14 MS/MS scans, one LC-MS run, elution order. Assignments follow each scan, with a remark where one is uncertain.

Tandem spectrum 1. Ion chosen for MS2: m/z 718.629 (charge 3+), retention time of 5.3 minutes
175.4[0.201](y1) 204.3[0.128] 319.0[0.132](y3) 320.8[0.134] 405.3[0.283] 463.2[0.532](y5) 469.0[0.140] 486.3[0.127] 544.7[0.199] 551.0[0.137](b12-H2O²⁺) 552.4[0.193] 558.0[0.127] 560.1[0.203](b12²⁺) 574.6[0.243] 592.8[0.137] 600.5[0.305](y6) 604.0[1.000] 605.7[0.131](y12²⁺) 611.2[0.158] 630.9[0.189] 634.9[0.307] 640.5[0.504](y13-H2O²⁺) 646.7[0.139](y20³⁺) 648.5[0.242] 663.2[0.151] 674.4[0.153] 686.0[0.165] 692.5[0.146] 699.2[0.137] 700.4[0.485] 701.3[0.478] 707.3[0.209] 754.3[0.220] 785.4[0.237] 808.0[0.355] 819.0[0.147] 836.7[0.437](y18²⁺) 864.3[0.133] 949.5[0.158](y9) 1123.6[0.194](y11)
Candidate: SEQHGSSSGSSSSYGQ[Deamidated]HGSGSR
Match confidence: 35%
Could also be: SEQ[Deamidated]HGSSSGSSSSYGQHGSGSR [30%]
Too few site-determining ions to place the modification firmly.
Precursor neutral mass: 2152.865 Da

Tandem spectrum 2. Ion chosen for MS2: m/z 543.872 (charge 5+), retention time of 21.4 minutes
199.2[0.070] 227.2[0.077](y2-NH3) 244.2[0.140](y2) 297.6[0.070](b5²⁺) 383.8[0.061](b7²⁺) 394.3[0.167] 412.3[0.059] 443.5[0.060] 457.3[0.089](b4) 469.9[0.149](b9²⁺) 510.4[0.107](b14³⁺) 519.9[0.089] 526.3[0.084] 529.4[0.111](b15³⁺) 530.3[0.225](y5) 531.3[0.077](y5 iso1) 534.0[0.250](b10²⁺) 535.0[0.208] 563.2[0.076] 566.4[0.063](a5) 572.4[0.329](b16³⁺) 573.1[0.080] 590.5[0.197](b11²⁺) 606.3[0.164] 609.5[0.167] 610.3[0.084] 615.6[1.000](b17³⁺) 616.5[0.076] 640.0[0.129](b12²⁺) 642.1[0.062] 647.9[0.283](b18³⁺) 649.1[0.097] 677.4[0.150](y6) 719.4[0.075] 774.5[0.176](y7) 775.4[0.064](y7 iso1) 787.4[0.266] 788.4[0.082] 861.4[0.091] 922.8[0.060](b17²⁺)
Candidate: RNSVHGDGDQLVIHGEEPPFTNAPK at M+1
Match confidence: 98%
Monoisotopic mass: 2713.3208 Da
Explained intensity: 65%
Bonds covered: 15 of 24
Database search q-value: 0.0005
Precursor neutral mass: 2714.324 Da (M+1 peak)

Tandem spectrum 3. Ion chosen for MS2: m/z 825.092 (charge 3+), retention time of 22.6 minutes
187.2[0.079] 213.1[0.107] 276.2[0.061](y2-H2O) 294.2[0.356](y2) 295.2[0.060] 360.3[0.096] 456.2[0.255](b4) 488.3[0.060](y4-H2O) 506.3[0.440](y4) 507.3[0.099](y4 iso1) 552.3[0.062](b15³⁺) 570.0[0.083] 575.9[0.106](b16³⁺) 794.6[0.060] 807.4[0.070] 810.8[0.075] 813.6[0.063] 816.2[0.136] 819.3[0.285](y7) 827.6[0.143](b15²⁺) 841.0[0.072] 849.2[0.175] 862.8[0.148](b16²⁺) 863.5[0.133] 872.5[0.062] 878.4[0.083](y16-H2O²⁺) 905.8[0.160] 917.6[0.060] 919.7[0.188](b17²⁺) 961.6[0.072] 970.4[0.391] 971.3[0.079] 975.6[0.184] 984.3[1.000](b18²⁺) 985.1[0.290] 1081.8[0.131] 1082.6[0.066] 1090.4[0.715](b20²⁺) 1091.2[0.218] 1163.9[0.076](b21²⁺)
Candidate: RIADENGKPRPAFSNALEPDFK at M+1
Match confidence: 65%
Could also be: RIADEN[Deamidated]GKPRPAFSNALEPDFK [20%]
A deamidated peptide is hard to tell from a heavier isotope of the unmodified one.
Precursor neutral mass: 2472.254 Da (M+1 peak)

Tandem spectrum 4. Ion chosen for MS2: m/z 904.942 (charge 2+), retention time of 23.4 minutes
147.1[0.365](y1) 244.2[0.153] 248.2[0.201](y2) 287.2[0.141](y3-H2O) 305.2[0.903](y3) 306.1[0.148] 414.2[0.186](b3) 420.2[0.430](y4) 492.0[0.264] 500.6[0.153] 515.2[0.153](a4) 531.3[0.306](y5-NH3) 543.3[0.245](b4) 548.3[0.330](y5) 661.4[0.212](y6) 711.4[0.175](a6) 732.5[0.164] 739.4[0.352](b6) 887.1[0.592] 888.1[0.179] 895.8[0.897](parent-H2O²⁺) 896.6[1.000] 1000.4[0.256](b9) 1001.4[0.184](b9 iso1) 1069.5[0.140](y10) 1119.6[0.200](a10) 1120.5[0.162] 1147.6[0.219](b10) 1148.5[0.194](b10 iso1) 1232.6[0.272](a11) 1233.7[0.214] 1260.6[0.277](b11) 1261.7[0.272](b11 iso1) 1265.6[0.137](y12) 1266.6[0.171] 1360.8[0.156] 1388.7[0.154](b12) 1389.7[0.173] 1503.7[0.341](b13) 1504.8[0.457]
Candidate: QEREPVGTCFLQDGTK at M+1
Match confidence: 99%
Monoisotopic mass: 1806.8570 Da
Explained intensity: 65%
Bonds covered: 10 of 15
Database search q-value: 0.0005
Precursor neutral mass: 1807.869 Da (M+1 peak)

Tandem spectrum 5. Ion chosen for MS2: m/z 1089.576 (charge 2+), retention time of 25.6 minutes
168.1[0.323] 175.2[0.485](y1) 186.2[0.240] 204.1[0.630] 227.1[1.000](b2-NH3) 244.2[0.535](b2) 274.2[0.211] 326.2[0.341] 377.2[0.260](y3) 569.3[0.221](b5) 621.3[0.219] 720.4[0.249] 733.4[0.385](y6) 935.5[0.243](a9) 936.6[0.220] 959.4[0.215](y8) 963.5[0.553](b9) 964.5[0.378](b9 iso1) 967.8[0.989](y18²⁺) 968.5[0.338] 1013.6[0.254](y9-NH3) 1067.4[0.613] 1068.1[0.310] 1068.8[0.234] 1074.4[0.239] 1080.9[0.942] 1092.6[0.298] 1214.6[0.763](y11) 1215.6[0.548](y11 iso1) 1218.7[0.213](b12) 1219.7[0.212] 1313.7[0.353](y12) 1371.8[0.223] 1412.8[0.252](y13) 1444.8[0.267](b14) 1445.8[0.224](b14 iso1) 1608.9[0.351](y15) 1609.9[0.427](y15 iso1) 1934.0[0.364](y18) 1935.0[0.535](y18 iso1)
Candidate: SRPPMPVVVPSAPEVQETTR at M+1
Match confidence: 90%
Monoisotopic mass: 2176.1310 Da
Explained intensity: 63%
Bonds covered: 9 of 19
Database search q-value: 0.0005
Precursor neutral mass: 2177.137 Da (M+1 peak)

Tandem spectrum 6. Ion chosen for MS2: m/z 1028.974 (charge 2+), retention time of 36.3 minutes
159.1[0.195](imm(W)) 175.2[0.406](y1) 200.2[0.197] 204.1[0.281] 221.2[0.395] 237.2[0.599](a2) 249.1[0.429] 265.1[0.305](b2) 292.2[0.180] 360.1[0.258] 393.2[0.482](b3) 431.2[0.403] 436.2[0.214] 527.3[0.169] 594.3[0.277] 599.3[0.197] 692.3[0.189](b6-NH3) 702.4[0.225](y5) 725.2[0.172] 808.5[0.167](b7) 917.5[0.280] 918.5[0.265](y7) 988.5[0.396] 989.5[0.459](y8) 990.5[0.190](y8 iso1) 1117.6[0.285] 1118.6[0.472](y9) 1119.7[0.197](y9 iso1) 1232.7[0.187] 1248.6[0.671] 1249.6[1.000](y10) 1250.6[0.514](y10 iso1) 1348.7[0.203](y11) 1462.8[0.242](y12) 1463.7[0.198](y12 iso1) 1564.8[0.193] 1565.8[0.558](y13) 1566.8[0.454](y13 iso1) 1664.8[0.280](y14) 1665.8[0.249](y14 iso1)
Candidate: TYQVCNVMEASQ[Deamidated]NNWLR
Match confidence: 50%
Could also be: TYQVCNVMEASQNNWLR at M+1 [20%]; TYQVCNVMEASQNN[Deamidated]WLR [10%]; TYQVCNVMEASQN[Deamidated]NWLR [10%]
A deamidated peptide is hard to tell from a heavier isotope of the unmodified one.
Precursor neutral mass: 2055.933 Da

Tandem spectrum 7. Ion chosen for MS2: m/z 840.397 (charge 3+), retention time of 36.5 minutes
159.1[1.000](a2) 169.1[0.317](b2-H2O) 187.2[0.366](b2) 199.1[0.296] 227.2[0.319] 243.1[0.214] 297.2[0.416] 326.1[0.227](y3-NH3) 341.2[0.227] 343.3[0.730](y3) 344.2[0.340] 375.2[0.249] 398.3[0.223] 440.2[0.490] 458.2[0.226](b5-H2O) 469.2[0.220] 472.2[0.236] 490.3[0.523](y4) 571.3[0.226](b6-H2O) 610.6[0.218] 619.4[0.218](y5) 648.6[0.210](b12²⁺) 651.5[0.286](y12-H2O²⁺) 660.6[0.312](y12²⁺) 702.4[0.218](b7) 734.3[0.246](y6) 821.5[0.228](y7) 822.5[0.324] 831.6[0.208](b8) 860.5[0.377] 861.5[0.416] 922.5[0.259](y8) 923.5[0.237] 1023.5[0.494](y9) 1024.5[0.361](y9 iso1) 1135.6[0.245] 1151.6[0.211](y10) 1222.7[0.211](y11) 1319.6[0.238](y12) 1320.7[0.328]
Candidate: SVSDSILECYTPAQTTSDEFPVK at M+2
Match confidence: 99%
Monoisotopic mass: 2516.1629 Da
Explained intensity: 58%
Bonds covered: 13 of 22
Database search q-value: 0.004
Precursor neutral mass: 2518.169 Da (M+2 peak)

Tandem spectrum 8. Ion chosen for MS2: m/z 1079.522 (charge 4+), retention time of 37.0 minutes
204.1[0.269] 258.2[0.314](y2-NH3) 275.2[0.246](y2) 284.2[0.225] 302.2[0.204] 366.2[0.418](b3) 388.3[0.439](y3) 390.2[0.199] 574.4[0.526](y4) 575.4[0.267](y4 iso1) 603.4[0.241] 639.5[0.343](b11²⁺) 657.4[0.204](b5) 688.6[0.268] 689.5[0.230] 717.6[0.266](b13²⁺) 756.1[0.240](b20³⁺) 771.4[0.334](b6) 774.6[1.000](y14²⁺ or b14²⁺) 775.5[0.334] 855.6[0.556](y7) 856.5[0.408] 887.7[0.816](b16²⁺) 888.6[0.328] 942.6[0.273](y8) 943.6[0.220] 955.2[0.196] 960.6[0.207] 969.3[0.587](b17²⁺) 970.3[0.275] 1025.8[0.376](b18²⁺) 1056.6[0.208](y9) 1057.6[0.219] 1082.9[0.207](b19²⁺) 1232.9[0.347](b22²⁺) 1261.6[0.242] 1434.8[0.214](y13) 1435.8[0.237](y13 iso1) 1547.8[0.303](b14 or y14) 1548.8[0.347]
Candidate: DLHYQNPHSNAVGNPEYLNTAQPTCLSSGFNSPALWIQK at M+3
Match confidence: 35%
Could also be: DLHYQNPHSNAVGN[Deamidated]PEYLNTAQPTCLSSGFNSPALWIQK at M+2 [25%]; DLHYQNPHSN[Deamidated]AVGNPEYLNTAQPTCLSSGFNSPALWIQK at M+2 [20%]; DLHYQNPHSNAVGNPEYLNTAQPTCLSSGFN[Deamidated]SPALWIQK at M+2 [10%]
A deamidated peptide is hard to tell from a heavier isotope of the unmodified one.
Precursor neutral mass: 4314.059 Da (M+3 peak)

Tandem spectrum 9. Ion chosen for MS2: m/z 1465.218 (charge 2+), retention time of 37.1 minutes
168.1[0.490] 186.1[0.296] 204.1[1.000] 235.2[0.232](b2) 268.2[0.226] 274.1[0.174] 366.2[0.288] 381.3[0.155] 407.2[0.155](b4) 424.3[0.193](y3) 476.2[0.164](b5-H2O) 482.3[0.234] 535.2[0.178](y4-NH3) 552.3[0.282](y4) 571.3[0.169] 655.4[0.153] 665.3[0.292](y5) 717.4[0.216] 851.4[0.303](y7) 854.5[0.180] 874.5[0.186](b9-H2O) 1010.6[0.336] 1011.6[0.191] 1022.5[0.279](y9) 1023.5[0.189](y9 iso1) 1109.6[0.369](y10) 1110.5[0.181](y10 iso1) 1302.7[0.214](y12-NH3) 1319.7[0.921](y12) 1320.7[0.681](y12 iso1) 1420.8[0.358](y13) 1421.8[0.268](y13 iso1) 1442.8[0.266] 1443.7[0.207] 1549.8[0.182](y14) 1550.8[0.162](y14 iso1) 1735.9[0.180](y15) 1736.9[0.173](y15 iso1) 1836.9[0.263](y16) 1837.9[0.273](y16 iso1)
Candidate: AYATSPTSITVTWETPLSGNGEIQNYK at M+1
Match confidence: 98%
Monoisotopic mass: 2927.4189 Da
Explained intensity: 59%
Bonds covered: 13 of 26
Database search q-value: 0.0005
Precursor neutral mass: 2928.421 Da (M+1 peak)

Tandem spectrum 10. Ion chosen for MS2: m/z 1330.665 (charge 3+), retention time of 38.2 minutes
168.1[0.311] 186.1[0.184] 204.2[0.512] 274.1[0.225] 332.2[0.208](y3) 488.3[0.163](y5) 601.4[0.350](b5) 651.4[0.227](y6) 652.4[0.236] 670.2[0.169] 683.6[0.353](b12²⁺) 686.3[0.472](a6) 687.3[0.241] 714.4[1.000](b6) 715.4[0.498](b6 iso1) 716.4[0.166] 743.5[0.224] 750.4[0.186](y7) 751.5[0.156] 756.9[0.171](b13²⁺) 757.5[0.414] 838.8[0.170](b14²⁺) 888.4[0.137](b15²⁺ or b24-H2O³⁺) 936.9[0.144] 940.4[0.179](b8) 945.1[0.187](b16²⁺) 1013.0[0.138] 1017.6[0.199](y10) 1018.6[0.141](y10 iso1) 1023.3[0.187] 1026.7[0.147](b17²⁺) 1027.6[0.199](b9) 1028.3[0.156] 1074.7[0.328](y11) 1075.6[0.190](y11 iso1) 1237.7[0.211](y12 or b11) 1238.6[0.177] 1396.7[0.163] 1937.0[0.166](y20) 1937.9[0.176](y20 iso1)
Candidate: YRGSHIPESPLQFYVNYPNSGSVSAYGPGLVYGVANK at M+2
Match confidence: 85%
Monoisotopic mass: 3986.9592 Da
Explained intensity: 61%
Bonds covered: 15 of 36
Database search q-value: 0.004
Precursor neutral mass: 3988.973 Da (M+2 peak)

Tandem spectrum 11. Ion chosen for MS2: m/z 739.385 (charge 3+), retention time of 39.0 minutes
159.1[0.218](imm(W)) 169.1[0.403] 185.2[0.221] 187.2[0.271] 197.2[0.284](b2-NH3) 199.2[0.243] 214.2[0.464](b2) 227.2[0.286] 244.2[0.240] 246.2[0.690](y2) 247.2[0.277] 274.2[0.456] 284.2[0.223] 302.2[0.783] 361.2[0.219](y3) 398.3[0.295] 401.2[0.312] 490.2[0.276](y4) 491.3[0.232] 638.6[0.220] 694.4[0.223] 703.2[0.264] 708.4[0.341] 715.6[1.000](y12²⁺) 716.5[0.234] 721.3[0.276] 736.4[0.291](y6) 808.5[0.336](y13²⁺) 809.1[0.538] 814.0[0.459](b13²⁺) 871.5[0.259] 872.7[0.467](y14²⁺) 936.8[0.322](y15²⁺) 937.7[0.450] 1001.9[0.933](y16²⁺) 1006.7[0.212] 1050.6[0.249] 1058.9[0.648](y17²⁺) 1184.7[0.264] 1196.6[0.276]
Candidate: VNEEQWPLREVVFVEDVK at M+1
Match confidence: 99%
Monoisotopic mass: 2214.1321 Da
Explained intensity: 45%
Bonds covered: 11 of 17
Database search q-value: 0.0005
Precursor neutral mass: 2215.133 Da (M+1 peak)

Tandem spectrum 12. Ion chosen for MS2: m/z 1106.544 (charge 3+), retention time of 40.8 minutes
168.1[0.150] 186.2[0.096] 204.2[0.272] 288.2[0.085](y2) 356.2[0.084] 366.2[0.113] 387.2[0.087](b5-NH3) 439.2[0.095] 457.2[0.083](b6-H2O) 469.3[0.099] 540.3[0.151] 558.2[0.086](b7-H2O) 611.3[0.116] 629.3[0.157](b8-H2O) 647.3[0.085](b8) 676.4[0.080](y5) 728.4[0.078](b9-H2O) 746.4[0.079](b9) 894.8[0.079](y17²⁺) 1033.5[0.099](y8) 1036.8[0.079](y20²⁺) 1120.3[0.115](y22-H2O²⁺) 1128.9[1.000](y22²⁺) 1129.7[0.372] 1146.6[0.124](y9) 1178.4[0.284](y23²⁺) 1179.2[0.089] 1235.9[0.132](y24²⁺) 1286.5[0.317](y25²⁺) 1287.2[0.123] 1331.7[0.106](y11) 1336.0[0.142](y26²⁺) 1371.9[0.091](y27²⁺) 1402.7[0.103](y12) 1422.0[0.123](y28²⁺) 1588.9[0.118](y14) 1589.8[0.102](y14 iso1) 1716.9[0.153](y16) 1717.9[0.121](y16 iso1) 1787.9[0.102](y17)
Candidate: SGASTATAVTDVPSGN[Deamidated]LAGAGEAGKLEEVMQELR
Match confidence: 80%
Precursor neutral mass: 3316.610 Da

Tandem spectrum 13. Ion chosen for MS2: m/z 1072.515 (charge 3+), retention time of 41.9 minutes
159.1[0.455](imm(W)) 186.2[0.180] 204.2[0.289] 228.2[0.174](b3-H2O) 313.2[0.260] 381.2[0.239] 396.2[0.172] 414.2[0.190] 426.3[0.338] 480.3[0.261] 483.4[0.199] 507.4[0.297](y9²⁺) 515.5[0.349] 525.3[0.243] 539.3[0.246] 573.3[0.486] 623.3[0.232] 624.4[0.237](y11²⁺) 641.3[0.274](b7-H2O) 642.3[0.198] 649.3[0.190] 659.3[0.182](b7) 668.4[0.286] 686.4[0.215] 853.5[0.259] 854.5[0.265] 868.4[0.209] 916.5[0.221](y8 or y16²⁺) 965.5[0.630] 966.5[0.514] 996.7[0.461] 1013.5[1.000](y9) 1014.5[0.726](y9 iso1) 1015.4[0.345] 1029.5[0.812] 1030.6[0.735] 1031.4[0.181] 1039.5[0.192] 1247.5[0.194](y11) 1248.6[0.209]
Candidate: STGLNSVPSQILEGQWAAQSM[Oxidation]PPSFGYSMK at M+1
Match confidence: 35%
Could also be: STGLNSVPSQILEGQWAAQSMPPSFGYSM[Oxidation]K at M+1 [20%]
Too few site-determining ions to place the modification firmly.
Precursor neutral mass: 3214.523 Da (M+1 peak)

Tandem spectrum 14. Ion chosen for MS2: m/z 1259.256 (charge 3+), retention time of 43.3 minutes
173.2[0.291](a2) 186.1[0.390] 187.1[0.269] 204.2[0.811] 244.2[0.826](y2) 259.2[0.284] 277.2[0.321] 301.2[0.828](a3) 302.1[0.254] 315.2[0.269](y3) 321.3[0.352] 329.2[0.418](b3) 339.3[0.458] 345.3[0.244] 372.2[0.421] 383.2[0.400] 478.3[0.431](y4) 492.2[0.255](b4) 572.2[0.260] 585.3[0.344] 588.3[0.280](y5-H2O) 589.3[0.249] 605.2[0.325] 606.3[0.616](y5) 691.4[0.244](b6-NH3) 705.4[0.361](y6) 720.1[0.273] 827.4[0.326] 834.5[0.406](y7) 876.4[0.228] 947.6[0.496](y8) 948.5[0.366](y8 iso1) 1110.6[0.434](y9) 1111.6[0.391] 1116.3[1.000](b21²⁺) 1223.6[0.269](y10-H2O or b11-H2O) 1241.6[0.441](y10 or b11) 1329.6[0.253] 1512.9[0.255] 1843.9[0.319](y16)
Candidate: SIQYTDAGEYICTASNTIGQDSQSMYLEVQYAPK at M+1
Match confidence: 80%
Could also be: SIQYTDAGEYICTASN[Deamidated]TIGQDSQSMYLEVQYAPK [5%]
A deamidated peptide is hard to tell from a heavier isotope of the unmodified one.
Precursor neutral mass: 3774.746 Da (M+1 peak)

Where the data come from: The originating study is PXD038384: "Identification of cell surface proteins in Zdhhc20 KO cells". Organism of origin: Mus musculus. The enzyme used for digestion was trypsin. Instrument used: Orbitrap Fusion Lumos. Fragmentation used: HCD. Fragment m/z values are accurate only to about 0.5.